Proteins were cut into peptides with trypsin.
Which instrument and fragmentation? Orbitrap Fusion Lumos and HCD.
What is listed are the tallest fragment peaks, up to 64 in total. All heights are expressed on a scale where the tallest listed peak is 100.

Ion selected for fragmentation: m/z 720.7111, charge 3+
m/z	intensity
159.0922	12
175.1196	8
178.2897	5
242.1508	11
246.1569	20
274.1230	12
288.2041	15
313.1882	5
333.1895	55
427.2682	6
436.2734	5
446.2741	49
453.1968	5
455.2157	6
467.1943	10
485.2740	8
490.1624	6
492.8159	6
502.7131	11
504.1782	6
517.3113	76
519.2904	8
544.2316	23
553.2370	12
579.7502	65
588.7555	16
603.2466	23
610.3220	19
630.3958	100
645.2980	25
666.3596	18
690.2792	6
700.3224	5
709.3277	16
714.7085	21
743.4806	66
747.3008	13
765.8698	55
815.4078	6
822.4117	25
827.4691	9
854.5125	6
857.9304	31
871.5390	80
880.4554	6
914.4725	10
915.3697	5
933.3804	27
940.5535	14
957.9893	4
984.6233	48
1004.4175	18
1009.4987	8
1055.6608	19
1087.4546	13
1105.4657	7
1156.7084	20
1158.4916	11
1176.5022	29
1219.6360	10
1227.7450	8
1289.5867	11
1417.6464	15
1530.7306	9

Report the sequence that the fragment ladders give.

The precursor m/z of 720.7111 at charge 3+ translates to a neutral mass of 2159.111 Da.

With water plus a proton (19.018) as the starting point, the y ladder from the C-terminus reads:
y1 175.1196: +156.1018 = R
y2 246.1569: +71.0373 = A
y3 333.1895: +87.0326 = S
y4 446.2741: +113.0846 = L/I
y5 517.3113: +71.0372 = A
y6 630.3958: +113.0845 = L/I
y7 743.4806: +113.0848 = L/I
y8 871.5390: +128.0584 = Q
y9 984.6233: +113.0843 = L/I
y10 1055.6608: +71.0375 = A
y11 1156.7084: +101.0476 = T
y12 1227.7450: +71.0366 = A
The gap from the last y ion to the whole peptide (MH+) is 932.37, which corresponds to a gap that this step does not resolve

We read the b series from the N-terminus, starting from a proton (1.007):
b2 274.1230: +273.1157 = tentatively C(+57.02) + L/I, or S + W, order unknown
b4 504.1782: +230.0552 = perhaps D + D
b5 603.2466: +99.0684 = V
b6 690.2792: +87.0326 = S
b7 747.3008: +57.0216 = G
b8 933.3804: +186.0796 = W
b9 1004.4175: +71.0371 = A
b10 1105.4657: +101.0482 = T
b11 1176.5022: +71.0365 = A
b12 1289.5867: +113.0845 = L/I
b13 1417.6464: +128.0597 = Q
b14 1530.7306: +113.0842 = L/I

Combined: [273.1157][230.0552]VSGWATALQLLALSAR. These steps give only the mass of each gap. L = Leu or Ile.

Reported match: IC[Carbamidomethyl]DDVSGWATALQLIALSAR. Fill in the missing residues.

- IC[Carbamidomethyl]: calculated 273.115, observed 273.1157
- DD: calculated 230.054, observed 230.0552
Calculated mass 2159.104 Da; observed 2159.111 Da.

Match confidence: 0.99
Identified fragments:
ion	m/z
y_1 +R	175.12
y_2 +A	246.16
y_3 +S	333.19
y_4 +L	446.27
y_5 +A	517.31
y_6 +I	630.40
y_7 +L	743.48
y_8 +Q	871.54
y_8(2+)	436.27
y_9 +L	984.62
y_9(2+)	492.82
y_10 +A	1055.66
y_11 +T	1156.71
y_12 +A	1227.75
b_2 +IC[Carbamidomethyl]	274.12
b_4 +DD	504.18
b_5 +V	603.25
b_6 +S	690.28
b_7 +G	747.30
b_8 +W	933.38
b_9 +A	1004.42
b_10 +T	1105.47
b_11 +A	1176.50
b_12 +L	1289.59
b_13 +Q	1417.65
b_14 +L	1530.73
y_8-NH3	854.51
y_8-H2O(2+)	427.27
b_8-H2O	915.37
b_10-H2O	1087.45
b_11-H2O	1158.49
precursor-H2O(3+)	714.71
internal-LQ	242.15
internal-ALQ	313.19
internal-C[Carbamidomethyl]DDV	490.16
imm. W	159.09